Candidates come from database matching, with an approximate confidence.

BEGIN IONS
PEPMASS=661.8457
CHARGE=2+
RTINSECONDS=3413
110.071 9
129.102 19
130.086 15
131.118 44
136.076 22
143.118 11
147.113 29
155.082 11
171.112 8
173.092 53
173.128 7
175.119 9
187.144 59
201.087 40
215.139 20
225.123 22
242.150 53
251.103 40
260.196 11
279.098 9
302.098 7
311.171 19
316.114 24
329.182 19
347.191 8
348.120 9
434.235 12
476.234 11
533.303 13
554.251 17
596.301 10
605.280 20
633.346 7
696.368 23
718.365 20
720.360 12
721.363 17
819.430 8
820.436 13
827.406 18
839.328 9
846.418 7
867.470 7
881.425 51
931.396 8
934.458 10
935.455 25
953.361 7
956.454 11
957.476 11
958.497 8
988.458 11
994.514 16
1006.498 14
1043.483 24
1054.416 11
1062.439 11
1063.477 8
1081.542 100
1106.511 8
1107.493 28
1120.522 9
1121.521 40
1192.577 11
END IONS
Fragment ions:
147.11	y1 +K
347.19	y3 +AE
476.23	y4 +E
605.28	y5 +E
718.37	y6 +I
881.43	y7 +Y
994.51	y8 +I
1081.54	y9 +S
242.15	b2 +LQ
329.18	b3 +S
129.10	y1-H2O
130.09	y1-NH3
1192.58	y10-NH3
596.30	y10-H2O++
225.12	b2-NH3
311.17	b3-H2O
958.50	b8-H2O
136.08	imm(Y)
First choice: LQSIYIEEAEK
Est. probability: 0.99
Elemental formula: C59H95N13O21
Calculated monoisotopic mass: 1321.6765 Da
Precursor error: +0.2 ppm
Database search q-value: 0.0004
Protein match: Microtubule-associated tumor suppressor 1 homolog (Mtus1, Q6IMY1)
Protein's organism: Rattus norvegicus
Measured neutral mass: 1321.677 Da
Stretches of unproven order: L1-Q2, A9-E10
Another precursor seems to contribute: AEDADVEEMALK (2+, m/z 660.80): b2 201.09, y2 260.20, b3 316.11, y6 720.36, y7 819.43, y8 934.46, y10 1120.52

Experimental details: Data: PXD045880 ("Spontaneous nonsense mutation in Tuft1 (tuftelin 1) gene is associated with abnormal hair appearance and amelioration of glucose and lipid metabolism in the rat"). The origin of the sample is Rattus norvegicus. Sample details: strain: BXH6 recombinant inbred; material: liver; genotype: Tuft1 nonsense mutant. Digest: trypsin. The instrument in this experiment was Orbitrap Exploris 480; ions were fragmented by HCD.